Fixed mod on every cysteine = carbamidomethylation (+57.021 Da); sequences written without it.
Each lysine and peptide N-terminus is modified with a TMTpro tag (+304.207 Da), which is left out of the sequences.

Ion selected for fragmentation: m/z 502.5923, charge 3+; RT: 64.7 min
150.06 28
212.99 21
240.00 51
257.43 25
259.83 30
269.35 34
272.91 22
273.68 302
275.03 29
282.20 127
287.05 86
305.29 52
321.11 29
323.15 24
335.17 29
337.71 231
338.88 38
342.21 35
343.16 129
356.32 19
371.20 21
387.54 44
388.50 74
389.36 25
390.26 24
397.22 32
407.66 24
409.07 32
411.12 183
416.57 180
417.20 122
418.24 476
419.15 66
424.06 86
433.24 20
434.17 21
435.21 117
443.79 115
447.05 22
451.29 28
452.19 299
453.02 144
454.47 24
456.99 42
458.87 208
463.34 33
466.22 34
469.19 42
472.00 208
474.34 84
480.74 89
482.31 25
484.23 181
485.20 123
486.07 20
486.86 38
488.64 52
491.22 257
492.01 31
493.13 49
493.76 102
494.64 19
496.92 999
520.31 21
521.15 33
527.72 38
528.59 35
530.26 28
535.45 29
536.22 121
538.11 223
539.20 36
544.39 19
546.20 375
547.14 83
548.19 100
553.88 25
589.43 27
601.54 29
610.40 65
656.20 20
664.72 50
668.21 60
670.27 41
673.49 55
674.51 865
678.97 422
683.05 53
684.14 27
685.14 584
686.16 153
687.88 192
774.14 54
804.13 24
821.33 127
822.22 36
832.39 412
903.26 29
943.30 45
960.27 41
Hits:
#1 LQQFFNHHM (0.99)
Modifications: only the fixed ones; Monoisotopic mass: 1504.7570 Da; Matched intensity: 58%; Bond coverage: 8 of 8; Observed mass: 1504.755 Da; Specificity: one end was not made by the enzyme
Annotated peaks:
y(1) 150.06
b(2)^2 273.68
y(2) 287.05
b(3)^2 337.71
y(5)^2 343.16
b(4)^2 411.12
y(6)^2 416.57
b(1) 418.24
b(1)+i 419.15
y(3) 424.06
y(7)^2 480.74
parent-18^3 496.92
y(4) 538.11
y(4)+i 539.20
b(2) 546.20
b(2)+i 547.14
b(3) 674.51
b(8)^2 678.97
y(5) 685.14
y(5)+i 686.16
b(4) 821.33
b(4)+i 822.22
y(6) 832.39
y(7) 960.27

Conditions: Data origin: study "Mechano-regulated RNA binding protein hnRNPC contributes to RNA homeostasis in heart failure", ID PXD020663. The sample derives from Homo sapiens. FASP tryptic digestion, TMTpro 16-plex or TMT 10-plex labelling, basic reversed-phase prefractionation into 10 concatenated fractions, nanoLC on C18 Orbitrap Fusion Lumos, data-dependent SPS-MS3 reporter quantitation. Proteolysis was carried out with trypsin. Fragment spectra were generated by CID and measured on Orbitrap Fusion Lumos. Fragment tolerance: 0.5 m/z.